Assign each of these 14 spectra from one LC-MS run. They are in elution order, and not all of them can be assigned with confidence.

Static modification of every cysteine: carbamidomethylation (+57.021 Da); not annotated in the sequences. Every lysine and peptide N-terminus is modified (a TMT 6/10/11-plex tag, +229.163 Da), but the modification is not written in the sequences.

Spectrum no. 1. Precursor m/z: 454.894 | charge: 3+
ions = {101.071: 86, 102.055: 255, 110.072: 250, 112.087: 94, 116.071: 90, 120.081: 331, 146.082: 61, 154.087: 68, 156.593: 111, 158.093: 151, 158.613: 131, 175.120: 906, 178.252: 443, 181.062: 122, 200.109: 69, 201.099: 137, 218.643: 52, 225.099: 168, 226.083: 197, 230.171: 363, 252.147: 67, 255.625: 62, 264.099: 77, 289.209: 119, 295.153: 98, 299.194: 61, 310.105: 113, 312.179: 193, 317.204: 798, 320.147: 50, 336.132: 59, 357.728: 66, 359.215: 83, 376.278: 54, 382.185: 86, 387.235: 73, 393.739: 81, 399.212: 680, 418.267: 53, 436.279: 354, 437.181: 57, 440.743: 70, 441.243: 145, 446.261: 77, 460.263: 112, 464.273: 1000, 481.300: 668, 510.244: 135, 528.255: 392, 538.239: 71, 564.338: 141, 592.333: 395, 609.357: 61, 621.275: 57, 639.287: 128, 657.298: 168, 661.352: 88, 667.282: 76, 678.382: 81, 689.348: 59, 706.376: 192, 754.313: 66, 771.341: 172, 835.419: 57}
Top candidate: SFQNEESHR
Confidence in the match: confident, 99%
Other contenders: none
Bonds covered: 8 of 8 | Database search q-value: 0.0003
What each peak is: 464.27 [b2], 175.12 [y1], 317.20 [b1], 399.21 [y3], 592.33 [b3], 528.26 [y4], 230.17 [cleaved tag], 436.28 [a2], 120.08 [Imm-F], 102.06 [Imm-E], 110.07 [Imm-H], 312.18 [y2], 706.38 [b4], 771.34 [y6], 225.10 [int SH], 657.30 [y5], 158.09 [y1-NH3], 564.34 [a3], 510.24 [y4-H2O], 639.29 [y5-H2O], 289.21 [a1], 156.59 [y2^2+], 295.15 [y2-NH3], 112.09 [Imm-R-NH3], 382.19 [y3-NH3], 101.07 [Imm-Q], 678.38 [a4], 446.26 [b2-H2O], 200.11 [y3^2+], 754.31 [y6-NH3], 255.63 [y4-H2O^2+], 689.35 [b4-NH3], 835.42 [b5], 320.15 [y5-H2O^2+]

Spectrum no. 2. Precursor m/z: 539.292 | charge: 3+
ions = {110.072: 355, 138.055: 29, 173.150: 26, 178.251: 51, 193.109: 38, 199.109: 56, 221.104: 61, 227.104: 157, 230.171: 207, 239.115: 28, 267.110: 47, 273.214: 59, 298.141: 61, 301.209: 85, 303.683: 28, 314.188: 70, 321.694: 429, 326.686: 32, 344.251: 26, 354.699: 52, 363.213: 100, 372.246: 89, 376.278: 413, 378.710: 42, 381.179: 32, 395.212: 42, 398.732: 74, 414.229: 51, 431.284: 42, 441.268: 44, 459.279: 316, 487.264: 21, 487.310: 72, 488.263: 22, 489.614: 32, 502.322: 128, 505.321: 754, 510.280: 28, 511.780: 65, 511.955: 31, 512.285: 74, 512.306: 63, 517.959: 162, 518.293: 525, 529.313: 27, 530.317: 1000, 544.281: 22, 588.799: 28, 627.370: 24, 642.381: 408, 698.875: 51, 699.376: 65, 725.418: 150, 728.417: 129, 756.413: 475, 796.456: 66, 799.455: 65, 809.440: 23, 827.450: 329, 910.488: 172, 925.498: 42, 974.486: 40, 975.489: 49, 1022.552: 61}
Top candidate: AASAPEAM(+15.99)HEK
Confidence in the match: confident, 99%
Other contenders: none
Bonds covered: 10 of 10 | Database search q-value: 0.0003
What each peak is: 530.32 [b4], 505.32 [y2], 756.41 [b6], 321.69 [y3^2+], 376.28 [y1], 642.38 [y3], 110.07 [Imm-H], 827.45 [b7], 459.28 [b3], 230.17 [cleaved tag], 910.49 [b8-CH4SO], 517.96 [parent-CH4SO^3+], 227.10 [int PE], 725.42 [y4-CH4SO], 728.42 [a6], 502.32 [a4], 363.21 [y4-CH4SO^2+], 372.25 [b2], 301.21 [b1], 487.31 [y2-H2O], 796.46 [y5-CH4SO], 799.46 [a7], 512.31 [b4-H2O], 298.14 [int APE], 1022.55 [y7-CH4SO], 273.21 [a1], 199.11 [int PE-CO], 975.49 [b8 M+1], 267.11 [int HE], 441.27 [b3-H2O], 395.21 [y4^2+], 431.28 [a3], 925.50 [y6-CH4SO], 974.49 [b8], 239.12 [int HE-CO], 344.25 [a2], 627.37 [b5], 809.44 [b7-H2O]

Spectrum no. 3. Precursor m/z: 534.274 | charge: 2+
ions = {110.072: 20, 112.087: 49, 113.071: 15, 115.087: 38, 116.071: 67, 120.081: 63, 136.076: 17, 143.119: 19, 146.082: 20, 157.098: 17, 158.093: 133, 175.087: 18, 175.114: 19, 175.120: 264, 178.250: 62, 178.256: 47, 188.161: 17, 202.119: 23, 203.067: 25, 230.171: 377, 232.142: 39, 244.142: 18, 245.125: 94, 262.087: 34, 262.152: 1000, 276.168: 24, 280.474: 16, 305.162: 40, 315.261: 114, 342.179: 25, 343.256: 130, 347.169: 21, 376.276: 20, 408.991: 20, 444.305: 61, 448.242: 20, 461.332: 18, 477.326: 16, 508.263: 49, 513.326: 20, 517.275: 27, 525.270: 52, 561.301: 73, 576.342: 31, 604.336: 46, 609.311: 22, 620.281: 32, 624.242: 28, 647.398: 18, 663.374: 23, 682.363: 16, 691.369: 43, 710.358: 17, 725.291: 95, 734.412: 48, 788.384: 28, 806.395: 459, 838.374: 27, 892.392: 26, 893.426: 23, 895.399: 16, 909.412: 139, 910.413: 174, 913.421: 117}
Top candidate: ITCSDSR
Confidence in the match: confident, 98%
Other contenders: none
Bonds covered: 6 of 6 | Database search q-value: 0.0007
What each peak is: 262.15 [y2], 806.40 [b5], 230.17 [cleaved tag], 175.12 [y1], 158.09 [y1-NH3], 343.26 [b1], 315.26 [a1], 725.29 [y6], 245.13 [y2-NH3], 444.31 [b2], 525.27 [parent-H2O^2+], 112.09 [Imm-R-NH3], 604.34 [b3], 691.37 [b4], 262.09 [int TC], 576.34 [a3], 788.38 [b5-H2O], 624.24 [y5], 203.07 [int SD], 663.37 [a4], 893.43 [b6], 244.14 [y2-H2O]

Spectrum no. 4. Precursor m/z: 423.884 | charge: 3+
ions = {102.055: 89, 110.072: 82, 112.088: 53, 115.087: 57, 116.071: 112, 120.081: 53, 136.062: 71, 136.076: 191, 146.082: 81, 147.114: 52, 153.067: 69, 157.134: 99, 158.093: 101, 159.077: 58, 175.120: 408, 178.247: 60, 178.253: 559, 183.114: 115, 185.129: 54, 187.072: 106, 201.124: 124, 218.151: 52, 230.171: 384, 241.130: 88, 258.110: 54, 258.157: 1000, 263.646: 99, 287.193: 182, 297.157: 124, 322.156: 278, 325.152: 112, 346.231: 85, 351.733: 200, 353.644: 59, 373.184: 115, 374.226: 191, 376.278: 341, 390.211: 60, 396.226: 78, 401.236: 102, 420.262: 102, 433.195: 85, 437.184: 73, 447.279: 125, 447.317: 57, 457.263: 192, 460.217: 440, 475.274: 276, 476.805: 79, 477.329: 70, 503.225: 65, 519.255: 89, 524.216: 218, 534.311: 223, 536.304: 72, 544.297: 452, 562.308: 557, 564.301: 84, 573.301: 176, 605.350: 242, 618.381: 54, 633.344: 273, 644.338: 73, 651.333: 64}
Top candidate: GNYSVESQR via the M+1 peak
Confidence in the match: leaning, 75%
Other contenders: none
What each peak is: 175.12 [y1], 230.17 [cleaved tag], 136.08 [Imm-Y], 287.19 [b1], 373.18 [y3-NH3], 401.24 [b2], 158.09 [y1-NH3], 519.26 [y4], 102.06 [Imm-E], 564.30 [b3], 536.30 [a3], 651.33 [b4], 390.21 [y3], 112.09 [Imm-R-NH3]

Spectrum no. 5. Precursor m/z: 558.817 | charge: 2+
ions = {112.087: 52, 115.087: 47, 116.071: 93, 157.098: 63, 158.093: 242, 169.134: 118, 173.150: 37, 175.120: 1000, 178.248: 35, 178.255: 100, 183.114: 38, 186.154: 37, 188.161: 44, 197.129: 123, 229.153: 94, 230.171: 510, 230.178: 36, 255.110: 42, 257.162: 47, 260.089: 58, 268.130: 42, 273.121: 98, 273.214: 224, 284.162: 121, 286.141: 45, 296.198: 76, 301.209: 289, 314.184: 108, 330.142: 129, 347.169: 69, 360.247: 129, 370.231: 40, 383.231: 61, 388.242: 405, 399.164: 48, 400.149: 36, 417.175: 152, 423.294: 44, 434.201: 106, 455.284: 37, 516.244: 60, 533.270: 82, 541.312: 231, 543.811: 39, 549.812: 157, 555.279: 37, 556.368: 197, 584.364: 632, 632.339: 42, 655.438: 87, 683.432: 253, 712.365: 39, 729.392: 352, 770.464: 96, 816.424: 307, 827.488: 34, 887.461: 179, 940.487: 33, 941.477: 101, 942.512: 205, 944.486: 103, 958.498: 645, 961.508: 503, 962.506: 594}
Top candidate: ASPVVSGDR
Confidence in the match: confident, 99%
Other contenders: none
Bonds covered: 8 of 8 | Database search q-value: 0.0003
What each peak is: 175.12 [y1], 584.36 [b4], 230.17 [cleaved tag], 388.24 [b2], 729.39 [y7], 816.42 [y8], 301.21 [b1], 683.43 [b5], 158.09 [y1-NH3], 273.21 [a1], 942.51 [b8], 556.37 [a4], 549.81 [parent-H2O^2+], 417.18 [y4-NH3], 360.25 [a2], 330.14 [y3-NH3], 197.13 [int PV], 284.16 [int SPV], 169.13 [int PV-CO], 434.20 [y4], 273.12 [y2-NH3], 770.46 [b6], 655.44 [a5], 533.27 [y5], 296.20 [int PVV], 347.17 [y3], 383.23 [int SPVV], 516.24 [y5-NH3], 260.09 [int SGD], 112.09 [Imm-R-NH3], 632.34 [y6], 370.23 [b2-H2O], 712.37 [y7-NH3], 555.28 [int PVVSGD], 827.49 [b7]

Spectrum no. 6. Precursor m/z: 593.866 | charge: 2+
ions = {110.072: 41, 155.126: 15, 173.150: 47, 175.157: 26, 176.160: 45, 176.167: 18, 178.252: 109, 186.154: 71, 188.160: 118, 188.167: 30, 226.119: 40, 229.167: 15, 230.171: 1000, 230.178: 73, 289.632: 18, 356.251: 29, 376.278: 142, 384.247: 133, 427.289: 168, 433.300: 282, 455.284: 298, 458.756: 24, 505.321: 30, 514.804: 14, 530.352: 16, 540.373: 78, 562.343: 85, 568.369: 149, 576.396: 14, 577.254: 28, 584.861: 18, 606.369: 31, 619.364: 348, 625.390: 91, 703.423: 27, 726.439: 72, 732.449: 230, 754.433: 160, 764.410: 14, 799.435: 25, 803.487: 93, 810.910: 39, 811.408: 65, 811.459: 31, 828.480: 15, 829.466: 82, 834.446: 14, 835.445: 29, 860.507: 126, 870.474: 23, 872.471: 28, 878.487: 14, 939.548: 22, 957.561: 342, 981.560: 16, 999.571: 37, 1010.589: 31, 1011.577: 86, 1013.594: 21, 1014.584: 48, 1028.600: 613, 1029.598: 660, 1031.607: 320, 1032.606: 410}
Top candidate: PGALGEGK
Confidence in the match: confident, 99%
Other contenders: none
Bonds covered: 7 of 7 | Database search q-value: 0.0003
What each peak is: 230.17 [cleaved tag], 619.36 [y4], 455.28 [b3], 433.30 [y2], 732.45 [y5], 427.29 [a3], 754.43 [b6], 568.37 [b4], 376.28 [y1], 384.25 [b2], 860.51 [y7], 803.49 [y6], 625.39 [b5], 562.34 [y3], 540.37 [a4], 726.44 [a6], 811.46 [b7], 356.25 [a2], 584.86 [parent-H2O^2+]

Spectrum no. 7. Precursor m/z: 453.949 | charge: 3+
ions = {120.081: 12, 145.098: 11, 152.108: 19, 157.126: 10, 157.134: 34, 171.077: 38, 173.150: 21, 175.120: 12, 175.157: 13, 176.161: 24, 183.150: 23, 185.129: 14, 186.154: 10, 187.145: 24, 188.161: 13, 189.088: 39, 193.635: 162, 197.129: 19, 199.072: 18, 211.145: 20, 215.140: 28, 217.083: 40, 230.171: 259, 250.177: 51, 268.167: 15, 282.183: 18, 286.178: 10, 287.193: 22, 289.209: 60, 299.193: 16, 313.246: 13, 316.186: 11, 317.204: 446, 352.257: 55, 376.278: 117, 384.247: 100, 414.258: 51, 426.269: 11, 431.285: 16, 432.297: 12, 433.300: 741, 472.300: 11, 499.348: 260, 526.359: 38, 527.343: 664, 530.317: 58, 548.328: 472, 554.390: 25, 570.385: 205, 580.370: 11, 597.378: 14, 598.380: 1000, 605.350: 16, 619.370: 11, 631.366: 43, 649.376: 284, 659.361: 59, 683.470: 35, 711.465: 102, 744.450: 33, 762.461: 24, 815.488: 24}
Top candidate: GVLALTALDTR via the M+1 peak
Confidence in the match: doubtful, 30%
Other contenders: none
What each peak is: 499.35 [b3], 230.17 [cleaved tag], 570.39 [b4], 683.47 [b5], 287.19 [b1], 175.12 [y1]

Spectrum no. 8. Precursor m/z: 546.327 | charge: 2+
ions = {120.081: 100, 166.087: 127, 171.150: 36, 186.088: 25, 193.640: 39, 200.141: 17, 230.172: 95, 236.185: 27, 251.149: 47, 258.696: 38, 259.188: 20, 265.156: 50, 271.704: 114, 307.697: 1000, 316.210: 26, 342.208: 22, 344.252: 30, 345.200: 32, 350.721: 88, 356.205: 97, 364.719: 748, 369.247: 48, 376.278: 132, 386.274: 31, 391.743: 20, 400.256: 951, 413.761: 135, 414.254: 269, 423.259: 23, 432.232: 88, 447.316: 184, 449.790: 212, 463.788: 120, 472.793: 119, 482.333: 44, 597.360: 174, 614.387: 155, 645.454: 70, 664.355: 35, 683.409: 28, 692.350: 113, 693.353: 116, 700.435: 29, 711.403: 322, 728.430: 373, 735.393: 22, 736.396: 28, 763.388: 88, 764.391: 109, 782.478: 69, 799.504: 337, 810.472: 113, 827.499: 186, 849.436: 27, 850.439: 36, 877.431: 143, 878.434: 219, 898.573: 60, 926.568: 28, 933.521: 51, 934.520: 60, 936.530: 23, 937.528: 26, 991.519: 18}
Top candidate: RLDNVVF
Confidence in the match: fairly confident, 95%
Other contenders: none
Bonds covered: 5 of 6 | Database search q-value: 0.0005
What each peak is: 364.72 [b4^2+], 728.43 [b4], 799.50 [a5], 711.40 [b4-NH3], 414.25 [b5^2+], 827.50 [b5], 597.36 [b3-NH3], 614.39 [b3], 166.09 [y1], 463.79 [b6^2+], 810.47 [b5-NH3], 120.08 [Imm-F], 356.21 [b4-NH3^2+], 230.17 [cleaved tag], 898.57 [a6], 265.16 [y2], 482.33 [b2-NH3], 386.27 [b1], 700.44 [a4], 926.57 [b6]

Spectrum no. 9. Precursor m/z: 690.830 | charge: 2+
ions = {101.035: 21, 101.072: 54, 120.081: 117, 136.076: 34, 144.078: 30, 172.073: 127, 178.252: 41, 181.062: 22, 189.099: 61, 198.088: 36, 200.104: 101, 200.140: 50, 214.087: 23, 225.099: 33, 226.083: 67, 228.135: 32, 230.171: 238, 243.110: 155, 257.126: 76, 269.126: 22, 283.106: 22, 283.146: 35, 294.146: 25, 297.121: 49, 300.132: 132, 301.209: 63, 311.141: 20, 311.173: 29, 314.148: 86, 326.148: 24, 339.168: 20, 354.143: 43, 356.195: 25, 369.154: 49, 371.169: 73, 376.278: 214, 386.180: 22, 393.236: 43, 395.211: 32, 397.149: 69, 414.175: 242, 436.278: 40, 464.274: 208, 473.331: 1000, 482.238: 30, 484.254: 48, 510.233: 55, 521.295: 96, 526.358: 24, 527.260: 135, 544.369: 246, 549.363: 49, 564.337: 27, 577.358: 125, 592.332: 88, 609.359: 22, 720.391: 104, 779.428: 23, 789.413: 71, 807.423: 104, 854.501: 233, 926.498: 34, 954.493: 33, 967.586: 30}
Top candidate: YQAQSFM(+15.99)NF
Confidence in the match: leaning, 75%
Other contenders: none
What each peak is: 230.17 [cleaved tag], 120.08 [Imm-F], 720.39 [b4], 807.42 [b5], 521.30 [b2], 592.33 [b3], 789.41 [b5-H2O], 510.23 [y4-CH4SO], 101.07 [Imm-Q], 393.24 [b1], 136.08 [Imm-Y], 926.50 [a6], 954.49 [b6], 564.34 [a3], 779.43 [a5]

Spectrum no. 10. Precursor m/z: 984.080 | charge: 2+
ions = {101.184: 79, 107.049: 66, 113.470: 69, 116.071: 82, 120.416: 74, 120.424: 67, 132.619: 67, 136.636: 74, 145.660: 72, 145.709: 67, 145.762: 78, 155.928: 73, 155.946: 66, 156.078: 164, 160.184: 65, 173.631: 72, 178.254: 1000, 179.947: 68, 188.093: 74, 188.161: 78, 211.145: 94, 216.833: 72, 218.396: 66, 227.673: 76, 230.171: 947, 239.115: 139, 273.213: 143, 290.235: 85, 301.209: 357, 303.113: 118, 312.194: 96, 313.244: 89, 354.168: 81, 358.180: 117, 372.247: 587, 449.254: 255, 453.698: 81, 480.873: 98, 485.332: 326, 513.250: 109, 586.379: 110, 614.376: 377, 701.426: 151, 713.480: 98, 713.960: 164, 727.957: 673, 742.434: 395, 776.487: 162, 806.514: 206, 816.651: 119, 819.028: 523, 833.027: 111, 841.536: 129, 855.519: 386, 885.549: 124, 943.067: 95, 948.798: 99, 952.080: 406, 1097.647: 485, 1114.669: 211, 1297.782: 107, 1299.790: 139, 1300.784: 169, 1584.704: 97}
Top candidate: AALEQLELKPIM(+15.99)H
Confidence in the match: confident, 99%
Other contenders: none
Bonds covered: 11 of 12 | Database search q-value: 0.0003
What each peak is: 230.17 [cleaved tag], 727.96 [b9^2+], 372.25 [b2], 1097.65 [b8], 952.08 [parent-CH4SO^2+], 742.43 [b5], 855.52 [b6], 614.38 [b4], 301.21 [b1], 485.33 [b3], 449.25 [y4-CH4SO], 806.51 [y5-CH4SO], 156.08 [y1], 776.49 [b10^2+], 273.21 [a1], 239.12 [y2-CH4SO], 303.11 [y2], 358.18 [int PIM(+15.99)], 833.03 [b11^2+], 586.38 [a4], 513.25 [y4], 713.48 [int LELK]

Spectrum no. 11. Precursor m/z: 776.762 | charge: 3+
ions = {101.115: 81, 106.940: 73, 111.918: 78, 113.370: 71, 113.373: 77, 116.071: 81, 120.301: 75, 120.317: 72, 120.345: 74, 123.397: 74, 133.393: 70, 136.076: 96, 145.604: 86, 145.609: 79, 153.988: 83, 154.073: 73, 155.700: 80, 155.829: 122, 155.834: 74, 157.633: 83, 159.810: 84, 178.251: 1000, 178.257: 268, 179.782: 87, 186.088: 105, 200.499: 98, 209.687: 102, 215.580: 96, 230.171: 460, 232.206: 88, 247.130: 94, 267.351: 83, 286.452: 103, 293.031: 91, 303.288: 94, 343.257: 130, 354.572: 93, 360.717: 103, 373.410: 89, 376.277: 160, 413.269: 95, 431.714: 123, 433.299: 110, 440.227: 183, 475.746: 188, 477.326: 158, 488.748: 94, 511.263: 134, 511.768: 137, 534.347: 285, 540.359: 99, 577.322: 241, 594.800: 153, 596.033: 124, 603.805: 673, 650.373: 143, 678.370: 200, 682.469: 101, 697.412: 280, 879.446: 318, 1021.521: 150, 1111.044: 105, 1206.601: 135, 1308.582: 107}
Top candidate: VYSANDAANALAVAAYGTK
Confidence in the match: fairly confident, 90%
Other contenders: none
Bonds covered: 8 of 18 | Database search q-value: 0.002
What each peak is: 230.17 [cleaved tag], 879.45 [b6], 534.35 [y3], 697.41 [y4], 376.28 [y1], 477.33 [y2], 1021.52 [b8], 650.37 [b4], 1206.60 [b10], 136.08 [Imm-Y]

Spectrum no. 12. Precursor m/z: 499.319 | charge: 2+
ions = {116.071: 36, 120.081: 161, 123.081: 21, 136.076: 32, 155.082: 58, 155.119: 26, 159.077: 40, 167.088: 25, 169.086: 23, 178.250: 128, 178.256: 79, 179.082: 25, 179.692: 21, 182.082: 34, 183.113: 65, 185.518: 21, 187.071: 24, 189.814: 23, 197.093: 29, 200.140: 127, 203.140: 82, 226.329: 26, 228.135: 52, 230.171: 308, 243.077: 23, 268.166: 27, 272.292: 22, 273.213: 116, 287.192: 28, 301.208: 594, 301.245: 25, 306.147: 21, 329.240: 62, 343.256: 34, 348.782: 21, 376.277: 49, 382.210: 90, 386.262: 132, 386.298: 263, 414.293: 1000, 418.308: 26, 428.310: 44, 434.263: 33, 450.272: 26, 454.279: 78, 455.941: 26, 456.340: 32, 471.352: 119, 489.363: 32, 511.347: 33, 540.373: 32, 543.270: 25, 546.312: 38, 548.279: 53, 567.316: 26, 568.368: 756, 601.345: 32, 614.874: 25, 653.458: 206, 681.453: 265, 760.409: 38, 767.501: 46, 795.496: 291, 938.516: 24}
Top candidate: AIPGLNLA
Confidence in the match: confident, 98%
Other contenders: none
Bonds covered: 6 of 7 | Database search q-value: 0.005
What each peak is: 414.29 [b2], 568.37 [b4], 301.21 [b1], 230.17 [cleaved tag], 795.50 [b6], 681.45 [b5], 386.30 [a2], 653.46 [a5], 200.14 [int LN-CO], 273.21 [a1], 382.21 [int PGLN], 203.14 [y2], 155.08 [int PG], 228.14 [int LN], 767.50 [a6], 511.35 [b3], 540.37 [a4], 268.17 [int IPG], 567.32 [y6-NH3]

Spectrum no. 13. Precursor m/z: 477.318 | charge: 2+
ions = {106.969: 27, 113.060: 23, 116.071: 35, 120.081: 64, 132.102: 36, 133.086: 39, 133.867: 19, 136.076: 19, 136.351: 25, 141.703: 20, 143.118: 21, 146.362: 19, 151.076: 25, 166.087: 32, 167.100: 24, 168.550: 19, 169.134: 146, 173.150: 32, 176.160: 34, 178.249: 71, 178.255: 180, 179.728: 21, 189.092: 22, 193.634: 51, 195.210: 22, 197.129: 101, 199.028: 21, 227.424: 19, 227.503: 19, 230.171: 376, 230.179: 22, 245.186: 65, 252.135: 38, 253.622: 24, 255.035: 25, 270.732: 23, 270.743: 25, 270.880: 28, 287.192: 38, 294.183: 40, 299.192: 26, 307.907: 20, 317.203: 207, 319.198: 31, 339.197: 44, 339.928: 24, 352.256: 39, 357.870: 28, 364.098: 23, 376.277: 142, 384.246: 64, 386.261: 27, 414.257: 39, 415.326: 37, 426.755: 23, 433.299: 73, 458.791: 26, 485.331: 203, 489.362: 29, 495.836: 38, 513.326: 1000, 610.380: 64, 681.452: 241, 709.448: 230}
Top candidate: SPVPVLL
Confidence in the match: confident, 98%
Other contenders: none
Bonds covered: 6 of 6 | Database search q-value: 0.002
What each peak is: 513.33 [b3], 230.17 [cleaved tag], 681.45 [a5], 709.45 [b5], 317.20 [b1], 485.33 [a3], 169.13 [int PV-CO], 197.13 [int PV], 245.19 [y2], 610.38 [b4], 294.18 [int PVP], 414.26 [b2], 132.10 [y1], 386.26 [a2]

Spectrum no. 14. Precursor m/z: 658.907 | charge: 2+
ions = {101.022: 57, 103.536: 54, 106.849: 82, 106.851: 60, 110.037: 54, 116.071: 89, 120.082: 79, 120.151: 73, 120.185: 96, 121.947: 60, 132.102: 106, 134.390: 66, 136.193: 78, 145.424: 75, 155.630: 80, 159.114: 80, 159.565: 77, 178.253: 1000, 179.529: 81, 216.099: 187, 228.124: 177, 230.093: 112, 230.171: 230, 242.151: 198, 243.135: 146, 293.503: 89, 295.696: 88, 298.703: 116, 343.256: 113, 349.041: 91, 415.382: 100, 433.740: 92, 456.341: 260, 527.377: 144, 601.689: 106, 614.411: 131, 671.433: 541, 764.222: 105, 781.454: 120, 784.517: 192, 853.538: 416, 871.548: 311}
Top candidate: LLASGLSVSQL
Confidence in the match: confident, 99%
Other contenders: none
Bonds covered: 8 of 10 | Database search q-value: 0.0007
What each peak is: 671.43 [b5], 853.54 [b7-H2O], 871.55 [b7], 456.34 [b2], 230.17 [cleaved tag], 242.15 [y2-H2O], 784.52 [b6], 216.10 [int ASG], 243.14 [y2-NH3], 527.38 [b3], 614.41 [b4], 343.26 [b1], 132.10 [y1]

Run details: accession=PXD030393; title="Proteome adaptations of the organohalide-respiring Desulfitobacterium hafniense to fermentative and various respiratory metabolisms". The sample is from Desulfitobacterium hafniense DCB-2. Cleavage enzyme: trypsin. The mass spectrometer used was Orbitrap Fusion Lumos, with HCD as the fragmentation method.